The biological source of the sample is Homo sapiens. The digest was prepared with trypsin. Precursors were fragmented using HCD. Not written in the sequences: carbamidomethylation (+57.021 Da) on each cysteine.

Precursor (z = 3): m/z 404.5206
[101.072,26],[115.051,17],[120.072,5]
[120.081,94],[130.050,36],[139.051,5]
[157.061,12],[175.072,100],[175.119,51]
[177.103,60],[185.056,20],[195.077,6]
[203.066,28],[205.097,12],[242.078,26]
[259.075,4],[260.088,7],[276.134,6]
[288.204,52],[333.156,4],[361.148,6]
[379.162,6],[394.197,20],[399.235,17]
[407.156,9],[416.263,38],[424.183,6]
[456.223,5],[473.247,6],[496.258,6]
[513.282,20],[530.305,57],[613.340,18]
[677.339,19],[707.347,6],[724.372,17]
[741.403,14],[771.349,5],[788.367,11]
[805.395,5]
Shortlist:
1. DSGFQM[Oxidation]NQLR (confidence 99%)
Mods: oxidation on M6
Precursor mass error: -0.1 ppm
Intensity explained: 81%
Protein match: Serotransferrin (TF, P02787)
Location: 123-132
Observed mass: 1210.540 Da
Order taken from the database: D1-S2
Annotated peaks:
* 175.119 = y_1
* 288.204 = y_2
* 416.263 = y_3
* 530.305 = y_4
* 677.339 = y_5
* 805.395 = y_6
* 203.066 = b_2
* 260.088 = b_3
* 407.156 = b_4
* 399.235 = y_3-NH3
* 513.282 = y_4-NH3
* 613.340 = y_5-CH4SO
* 741.403 = y_6-CH4SO
* 788.367 = y_6-NH3
* 185.056 = b_2-H2O
* 242.078 = b_3-H2O
* 175.072 = a_2
* 379.162 = a_4
* 177.103 = internal-GF-CO
* 205.097 = internal-GF
* 276.134 = internal-FQ
* 333.156 = internal-GFQ
* 101.072 = imm Q
* 120.081 = imm F